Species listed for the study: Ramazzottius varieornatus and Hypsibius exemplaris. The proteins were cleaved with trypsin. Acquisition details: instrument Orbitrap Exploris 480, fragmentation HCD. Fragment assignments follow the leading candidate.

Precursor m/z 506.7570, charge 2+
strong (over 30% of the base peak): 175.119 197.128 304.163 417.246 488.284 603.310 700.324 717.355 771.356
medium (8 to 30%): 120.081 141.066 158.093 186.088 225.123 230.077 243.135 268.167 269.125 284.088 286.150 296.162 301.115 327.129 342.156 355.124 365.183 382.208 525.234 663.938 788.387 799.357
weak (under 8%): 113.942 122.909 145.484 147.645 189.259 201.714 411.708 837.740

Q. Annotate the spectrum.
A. 175.119: y1+, 304.163: y2+, 417.246: y3+, 488.284: y4+, 603.310: y5+, 717.355: y6+, 788.387: y7+, 225.123: b2+, 296.162: b3+, 525.234: b5+, 158.093: y1-NH3+, 286.150: y2-H2O+, 700.324: y6-NH3+, 771.356: y7-NH3+, 197.128: a2+, 268.167: a3+, 186.088: AN internal, 230.077: ND internal, 243.135: LE internal, 301.115: AND internal

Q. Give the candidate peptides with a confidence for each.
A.
  [Gln->pyro-Glu]-QLANDALER (near certain)

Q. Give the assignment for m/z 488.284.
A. The m/z 488.284 peak is y4+, meaning the last 4 residues (ALER), charge 1+.

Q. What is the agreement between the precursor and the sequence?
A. Error +0.9 ppm vs. calculated m/z 506.7565.

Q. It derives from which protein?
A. CAHS12 (RvY_13011-1, A0A1D1VNN8, Ramazzottius varieornatus), residues 246 to 254.

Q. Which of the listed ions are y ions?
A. y1, y2, y3, y4, y5, y6 and y7.